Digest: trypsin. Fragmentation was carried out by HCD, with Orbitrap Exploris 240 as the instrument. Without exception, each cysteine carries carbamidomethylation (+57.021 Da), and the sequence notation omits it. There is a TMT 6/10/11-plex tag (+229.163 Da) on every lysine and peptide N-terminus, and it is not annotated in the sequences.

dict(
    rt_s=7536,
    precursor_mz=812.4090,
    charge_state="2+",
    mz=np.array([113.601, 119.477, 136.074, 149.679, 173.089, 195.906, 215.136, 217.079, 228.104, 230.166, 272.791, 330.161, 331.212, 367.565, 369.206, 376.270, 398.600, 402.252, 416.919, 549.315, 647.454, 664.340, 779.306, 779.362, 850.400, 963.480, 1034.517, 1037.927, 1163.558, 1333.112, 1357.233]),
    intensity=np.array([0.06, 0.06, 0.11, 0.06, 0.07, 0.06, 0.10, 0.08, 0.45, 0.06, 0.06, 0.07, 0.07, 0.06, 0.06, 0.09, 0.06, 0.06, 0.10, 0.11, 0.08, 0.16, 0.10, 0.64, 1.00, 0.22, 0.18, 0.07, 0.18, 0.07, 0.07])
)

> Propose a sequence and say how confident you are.
TAFDDAIAELDTL (0.99)

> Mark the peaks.
331.212: b1, 402.252: b2, 549.315: b3, 664.340: b4, 779.362: b5, 850.400: b6, 963.480: b7, 1034.517: b8, 1163.558: b9, 215.136: y2-H2O, 330.161: y3-H2O, 217.079: int DT, 230.166: intact tag

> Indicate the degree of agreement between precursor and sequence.
The m/z calculates to 812.4194, so the error is -12.8 ppm.

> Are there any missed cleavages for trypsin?
None present.